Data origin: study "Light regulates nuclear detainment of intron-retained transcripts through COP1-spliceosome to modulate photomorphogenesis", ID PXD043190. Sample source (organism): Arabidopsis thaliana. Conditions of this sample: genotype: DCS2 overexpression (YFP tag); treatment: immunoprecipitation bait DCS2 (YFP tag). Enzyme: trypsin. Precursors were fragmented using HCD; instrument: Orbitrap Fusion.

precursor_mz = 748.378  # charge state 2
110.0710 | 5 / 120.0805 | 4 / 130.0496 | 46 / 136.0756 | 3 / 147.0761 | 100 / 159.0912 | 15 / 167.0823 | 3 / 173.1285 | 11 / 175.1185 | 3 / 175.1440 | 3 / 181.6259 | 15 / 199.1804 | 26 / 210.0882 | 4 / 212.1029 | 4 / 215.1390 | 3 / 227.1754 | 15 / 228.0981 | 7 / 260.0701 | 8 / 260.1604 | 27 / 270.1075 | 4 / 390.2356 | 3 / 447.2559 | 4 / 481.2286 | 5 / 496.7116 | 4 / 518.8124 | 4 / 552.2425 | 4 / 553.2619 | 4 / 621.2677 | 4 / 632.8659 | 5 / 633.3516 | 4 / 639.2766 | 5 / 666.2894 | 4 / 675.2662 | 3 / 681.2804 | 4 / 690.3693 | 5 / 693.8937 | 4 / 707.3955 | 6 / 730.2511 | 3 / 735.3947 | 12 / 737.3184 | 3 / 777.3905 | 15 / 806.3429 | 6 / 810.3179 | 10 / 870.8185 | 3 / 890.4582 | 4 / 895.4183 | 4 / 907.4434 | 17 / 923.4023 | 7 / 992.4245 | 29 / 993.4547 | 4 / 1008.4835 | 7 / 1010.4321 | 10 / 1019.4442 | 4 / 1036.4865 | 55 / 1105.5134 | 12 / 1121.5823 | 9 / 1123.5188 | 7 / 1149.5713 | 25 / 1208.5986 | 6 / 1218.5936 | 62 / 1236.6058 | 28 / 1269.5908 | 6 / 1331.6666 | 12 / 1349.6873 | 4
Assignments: 147.08 y1 +Q, 260.16 y2 +I, 1269.59 y11, 227.18 b2 +IL, 735.39 b6, 907.44 b8 +GD, 1036.49 b9 +E, 1149.57 b10 +I, 1236.61 b11 +S, 1349.69 b12 +I, 130.05 y1-NH3, 1218.59 b11-H2O, 1331.67 b12-H2O, 199.18 a2, 707.40 a6, 1121.58 a10, 110.07 imm H, 159.09 imm W
Peptide call: ILWANHGDEISIQ, probability 0.99
Mods: none; Monoisotopic mass: 1494.7467 Da; Backbone bonds with an ion: 7 of 12; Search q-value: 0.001; Observed mass: 1494.741 Da; Cleavage: one end was not made by the enzyme; Order not shown by the fragments: W3-H6, G7-D8